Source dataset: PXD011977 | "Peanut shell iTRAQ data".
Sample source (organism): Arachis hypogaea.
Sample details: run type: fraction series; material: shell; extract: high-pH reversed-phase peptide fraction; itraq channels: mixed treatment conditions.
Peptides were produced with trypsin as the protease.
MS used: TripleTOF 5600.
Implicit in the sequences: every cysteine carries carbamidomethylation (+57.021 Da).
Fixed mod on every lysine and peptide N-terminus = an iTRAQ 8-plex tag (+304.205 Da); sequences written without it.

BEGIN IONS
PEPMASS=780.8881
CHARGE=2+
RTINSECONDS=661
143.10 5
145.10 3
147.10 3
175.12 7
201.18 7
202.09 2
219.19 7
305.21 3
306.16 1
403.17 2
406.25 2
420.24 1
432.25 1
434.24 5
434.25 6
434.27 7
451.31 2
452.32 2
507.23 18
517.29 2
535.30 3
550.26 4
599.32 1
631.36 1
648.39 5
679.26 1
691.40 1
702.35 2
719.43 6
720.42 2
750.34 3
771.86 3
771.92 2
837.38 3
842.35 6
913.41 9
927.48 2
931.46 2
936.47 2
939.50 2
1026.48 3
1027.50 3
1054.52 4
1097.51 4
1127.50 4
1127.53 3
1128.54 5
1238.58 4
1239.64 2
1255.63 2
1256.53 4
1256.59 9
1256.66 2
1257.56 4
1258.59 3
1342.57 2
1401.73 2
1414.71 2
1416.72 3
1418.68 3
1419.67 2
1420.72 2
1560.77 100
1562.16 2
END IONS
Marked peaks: 175.12 = y1 +R, 306.16 = y2 +M, 507.23 = y4 +SN, 842.35 = y7 +YGD, 1026.48 = y9 +LA, 1127.50 = y10 +T, 434.25 = b1 +E, 535.30 = b2 +T, 648.39 = b3 +L, 719.43 = b4 +A, 939.50 = b6 +YG, 1054.52 = b7 +D, 1255.63 = b9 +SN, 403.17 = y3-NH3, 517.29 = b2-H2O, 1238.58 = b9-NH3, 406.25 = a1, 771.86 = precursor-H2O++, 305.21 = whole tag
Match: ETLAYGDSNMR [confident, 99%]
PTMs: only the fixed ones | Share of listed intensity explained: 25% | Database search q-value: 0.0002 | Observed mass: 1559.762 Da | Order taken from the database: Y5-G6, S8-N9